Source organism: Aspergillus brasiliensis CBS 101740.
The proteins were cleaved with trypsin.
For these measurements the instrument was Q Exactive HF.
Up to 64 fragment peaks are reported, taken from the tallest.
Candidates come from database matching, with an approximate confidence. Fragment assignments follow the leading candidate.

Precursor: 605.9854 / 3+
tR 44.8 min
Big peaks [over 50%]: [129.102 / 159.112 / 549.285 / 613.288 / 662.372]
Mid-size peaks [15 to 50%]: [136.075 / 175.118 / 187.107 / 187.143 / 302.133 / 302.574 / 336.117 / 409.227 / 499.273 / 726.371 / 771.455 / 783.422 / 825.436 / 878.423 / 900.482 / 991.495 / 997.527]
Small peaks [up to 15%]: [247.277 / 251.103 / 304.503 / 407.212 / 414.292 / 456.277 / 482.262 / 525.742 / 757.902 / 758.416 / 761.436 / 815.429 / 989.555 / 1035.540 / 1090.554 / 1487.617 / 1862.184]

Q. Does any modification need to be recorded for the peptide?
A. Yes, report oxidation on M13.

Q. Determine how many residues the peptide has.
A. 16 amino acid residues.

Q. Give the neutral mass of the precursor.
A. 1814.934 Da, obtained as 3 × (m/z − 1.00728).

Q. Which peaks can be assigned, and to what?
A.
* 159.11 = a2
* 662.37 = y6-64
* 613.29 = y5
* 549.29 = y5-64
* 175.12 = y1
* 878.42 = b8
* 409.23 = y3
* 187.11 = b2
* 991.50 = b9
* 136.08 = Imm-Y
* 336.12 = internal DYG
* 726.37 = y6
* 825.44 = y7
* 302.13 = b3
* 783.42 = y14-64^2
* 989.56 = y9-64
* 815.43 = y14^2
* 757.90 = y13^2
* 1035.54 = y9-18
* 456.28 = internal KDIV
* 761.44 = y7-64

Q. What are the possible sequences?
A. SVDYGIKDIVIGM(+15.99)PHR, 99%

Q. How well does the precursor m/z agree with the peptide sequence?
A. The theoretical value, m/z 605.9856, yields a relative error of -0.3 ppm.

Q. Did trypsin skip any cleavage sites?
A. 1, C-terminal to K7.

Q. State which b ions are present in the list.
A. b2, b3, b8 and b9.

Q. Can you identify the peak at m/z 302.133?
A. That's b3 at m/z 302.133, in other words the first 3 residues (SVD), charge 1+.